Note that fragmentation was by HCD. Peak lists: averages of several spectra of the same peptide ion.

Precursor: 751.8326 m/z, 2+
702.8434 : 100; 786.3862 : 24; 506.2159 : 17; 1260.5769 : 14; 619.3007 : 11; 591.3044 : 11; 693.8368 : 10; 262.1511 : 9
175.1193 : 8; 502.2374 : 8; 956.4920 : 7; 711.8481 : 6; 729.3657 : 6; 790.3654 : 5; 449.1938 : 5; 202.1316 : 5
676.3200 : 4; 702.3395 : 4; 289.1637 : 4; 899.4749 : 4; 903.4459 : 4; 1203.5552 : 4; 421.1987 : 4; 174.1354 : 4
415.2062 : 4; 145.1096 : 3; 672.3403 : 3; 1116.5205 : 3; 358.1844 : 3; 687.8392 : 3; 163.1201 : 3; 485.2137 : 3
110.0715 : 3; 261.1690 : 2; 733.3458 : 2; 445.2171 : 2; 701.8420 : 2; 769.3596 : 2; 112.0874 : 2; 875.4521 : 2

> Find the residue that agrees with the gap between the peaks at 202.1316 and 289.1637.
It works out to 87.0321, which fits serine (S) (residue mass 87.0320).

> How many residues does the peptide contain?
13 residues.

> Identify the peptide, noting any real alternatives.
[iTRAQ4plex]-GSC[Carbamidomethyl]GLPGPGFS[Phospho]SR, highly likely, 90%; else [iTRAQ4plex]-GSC[Carbamidomethyl]GLPGPGFSS[Phospho]R, less likely, 5%
These differ only in where the modification sits.

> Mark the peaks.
{"R-17 immonium": 112.0874, "cleaved tag": 145.1096, "a1": 174.1354, "y1": 175.1193, "b1": 202.1316, "a2": 261.1690, "y2": 262.1511, "b2": 289.1637, "a3": 421.1987, "b3": 449.1938, "b4": 506.2159, "a5": 591.3044, "b5": 619.3007, "precursor-98^2": 702.8434, "y8-98": 786.3862, "y9-98": 899.4749, "y10-98": 956.4920, "y11-98": 1116.5205, "y12-98": 1203.5552}